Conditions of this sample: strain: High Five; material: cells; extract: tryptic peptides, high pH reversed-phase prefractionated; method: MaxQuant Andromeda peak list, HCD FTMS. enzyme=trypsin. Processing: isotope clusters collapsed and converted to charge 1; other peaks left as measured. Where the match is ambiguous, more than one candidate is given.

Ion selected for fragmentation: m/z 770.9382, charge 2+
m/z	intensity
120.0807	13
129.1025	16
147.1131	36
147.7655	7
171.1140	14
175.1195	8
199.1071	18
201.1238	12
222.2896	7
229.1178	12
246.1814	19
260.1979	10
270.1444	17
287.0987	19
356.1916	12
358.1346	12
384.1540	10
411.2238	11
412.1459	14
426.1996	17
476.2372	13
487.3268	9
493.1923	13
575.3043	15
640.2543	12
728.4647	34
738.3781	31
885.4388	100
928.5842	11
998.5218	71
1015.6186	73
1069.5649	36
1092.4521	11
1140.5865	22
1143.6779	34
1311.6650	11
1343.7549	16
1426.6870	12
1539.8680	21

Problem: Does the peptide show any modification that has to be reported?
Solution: The answer is no.

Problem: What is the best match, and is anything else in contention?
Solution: TPAQQSTVLQNLIK (very strong)

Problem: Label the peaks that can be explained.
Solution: 129.1025 y1-H2O+ | 147.1131 y1+ | 171.1140 a2+ | 199.1071 b2+ | 260.1979 y2+ | 270.1444 b3+ | 356.1916 int(LQN) | 487.3268 y4+ | 728.4647 y6+ | 928.5842 y8+ | 1015.6186 y9+ | 1143.6779 y10+

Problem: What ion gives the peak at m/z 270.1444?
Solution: m/z 270.1444 is labelled b3+, which refers to the first 3 residues (TPA), charge 1+.

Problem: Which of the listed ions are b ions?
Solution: b2 and b3.